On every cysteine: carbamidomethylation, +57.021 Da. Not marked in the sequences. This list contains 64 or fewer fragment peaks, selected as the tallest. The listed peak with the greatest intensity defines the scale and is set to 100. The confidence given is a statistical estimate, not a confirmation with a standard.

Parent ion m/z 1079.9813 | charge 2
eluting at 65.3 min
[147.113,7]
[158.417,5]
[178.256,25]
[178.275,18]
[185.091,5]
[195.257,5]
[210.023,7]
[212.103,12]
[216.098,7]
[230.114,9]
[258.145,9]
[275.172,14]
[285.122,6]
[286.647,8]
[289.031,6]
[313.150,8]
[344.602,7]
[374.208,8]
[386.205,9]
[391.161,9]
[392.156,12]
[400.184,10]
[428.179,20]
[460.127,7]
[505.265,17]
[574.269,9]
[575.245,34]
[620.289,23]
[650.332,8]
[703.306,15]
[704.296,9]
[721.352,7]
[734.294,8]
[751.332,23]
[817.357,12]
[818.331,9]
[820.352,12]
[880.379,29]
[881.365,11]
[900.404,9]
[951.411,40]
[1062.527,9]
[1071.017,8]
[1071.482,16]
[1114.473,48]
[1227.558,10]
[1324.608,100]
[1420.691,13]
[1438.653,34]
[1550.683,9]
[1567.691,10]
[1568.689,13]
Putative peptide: QTTNFENPIYAEMDTEQK [high]
Mods: none | Molecular formula: C92H139N23O35S | Theoretical neutral mass: 2157.9525 Da | Error: -2.0 ppm | Matched intensity: 72% | Order not shown by the fragments: Q1-T2, T3-F5, T15-E16
Marked peaks: 147.113 -> y1+ | 275.172 -> y2+ | 505.265 -> y4+ | 620.289 -> y5+ | 751.332 -> y6+ | 880.379 -> y7+ | 951.411 -> y8+ | 1114.473 -> y9+ | 1227.558 -> y10+ | 1324.608 -> y11+ | 1438.653 -> y12+ | 1567.691 -> y13+ | 230.114 -> b2+ | 258.145 -> y2-NH3+ | 386.205 -> y3-H2O+ | 1550.683 -> y13-NH3+ | 212.103 -> b2-H2O+ | 313.150 -> b3-H2O+ | 428.179 -> b4-NH3+ | 574.269 -> b5-H2O+ | 575.245 -> b5-NH3+ | 703.306 -> b6-H2O+ | 704.296 -> b6-NH3+ | 818.331 -> b7-NH3+ | 1071.482 -> precursor-NH3++ | 216.098 -> internal TN | 374.208 -> internal PIY | 391.161 -> internal NFE | 1568.689 -> y13+ isotope

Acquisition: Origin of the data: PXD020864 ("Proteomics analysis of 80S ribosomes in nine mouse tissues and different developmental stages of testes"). The sample was taken from Mus musculus. Sample conditions: material: kidney; time: adult; extract: 80S ribosome (monosome) proteins. Proteins were proteolysed with trypsin. Fragment spectra were generated by HCD and measured on Orbitrap Fusion Lumos.